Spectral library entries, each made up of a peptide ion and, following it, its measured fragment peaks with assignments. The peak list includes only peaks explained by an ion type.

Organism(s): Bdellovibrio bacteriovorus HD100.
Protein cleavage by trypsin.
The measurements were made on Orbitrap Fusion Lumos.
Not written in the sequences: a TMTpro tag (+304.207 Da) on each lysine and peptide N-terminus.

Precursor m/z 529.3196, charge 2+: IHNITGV
110.0711;0.28 "immonium H"
276.1551;0.09 "y(3)"
305.2138;0.09 "cleaved tag"
390.3027;0.17 "a(1)"
391.7453;0.23 "b(4)^2"
418.2979;1.00 "b(1)"
433.2637;0.26 "b(5)-H2O^2"
442.2692;0.08 "b(5)^2"
462.2668;0.07 "b(6)-NH3^2"
470.7794;0.08 "b(6)^2"
527.3614;0.16 "a(2)"
555.3565;0.87 "b(2)"
641.4037;0.05 "a(3)"
669.3996;0.38 "b(3)"
754.4883;0.04 "a(4)"
782.4840;0.05 "b(4)"
Conf.: high

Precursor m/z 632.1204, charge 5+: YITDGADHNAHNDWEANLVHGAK
305.2140;0.16 "cleaved tag"
358.7218;0.79 "y(4)^2"
440.2830;0.15 "a(1)"
451.3203;0.38 "y(1)"
468.2767;0.99 "b(1)"
522.3564;0.31 "y(2)"
576.9330;0.39 "b(13)^3"
579.3769;1.00 "y(3)"
621.8587;0.15 "y(9)^2"
646.3126;0.18 "b(9)^2"
681.8338;0.15 "b(10)^2"
705.6524;0.14 "b(16)^3"
716.4363;0.59 "y(4)"
743.6675;0.16 "b(17)^3"
772.4133;0.10 "y(11)^2"
815.5070;0.12 "y(5)"
829.4255;0.08 "y(12)^2"
864.8987;0.16 "b(13)^2"
1040.5192;0.16 "b(7)"
Conf.: high

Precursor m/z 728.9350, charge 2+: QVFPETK
305.2132;0.19 "cleaved tag"
405.2768;0.10 "a(1)"
433.2722;0.67 "b(1)"
433.3098;0.04 "y(1)-H2O"
451.3187;0.25 "y(1)"
504.3456;0.13 "a(2)"
532.3403;0.57 "b(2)"
534.3563;0.02 "y(2)-H2O"
552.3655;0.21 "y(2)"
651.4130;0.15 "a(3)"
679.4083;0.62 "b(3)"
681.4056;0.05 "y(3)"
720.4178;0.05 "precursor-NH3^2"
760.4513;0.05 "y(4)-H2O"
778.4611;1.00 "y(4)"
905.5064;0.11 "b(5)"
925.5293;0.40 "y(5)"
1006.5508;0.08 "b(6)"
1024.5935;0.19 "y(6)"
Conf.: high

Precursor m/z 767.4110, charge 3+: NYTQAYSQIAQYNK
136.0754;0.82 "immonium Y"
305.2135;0.30 "cleaved tag"
451.3197;1.00 "y(1)"
565.3629;0.20 "y(2)"
683.3701;0.09 "b(3)"
728.4289;0.20 "y(3)"
811.4250;0.17 "b(4)"
856.4877;0.10 "y(4)"
927.5250;0.10 "y(5)"
1045.5304;0.08 "b(6)"
Conf.: high

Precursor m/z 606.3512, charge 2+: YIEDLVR
175.1183;0.44 "y(1)"
213.1588;0.02 "int. LV"
245.0766;0.03 "int. ED"
257.1604;0.10 "y(2)-NH3"
274.1865;0.06 "y(2)"
305.2141;0.05 "cleaved tag"
358.1594;0.08 "int. IED"
370.2443;0.04 "y(3)-NH3"
387.2701;1.00 "y(3)"
440.2818;0.07 "a(1)"
457.2271;0.02 "int. EDLV"
468.2770;0.27 "b(1)"
485.2701;0.04 "y(4)-NH3"
502.2968;0.27 "y(4)"
553.3661;0.03 "a(2)"
581.3607;0.16 "b(2)"
631.3394;0.04 "y(5)"
682.4038;0.02 "a(3)"
710.4026;0.12 "b(3)"
744.4225;0.11 "y(6)"
825.4288;0.88 "b(4)"
910.5216;0.05 "a(5)"
938.5130;0.26 "b(5)"
Conf.: high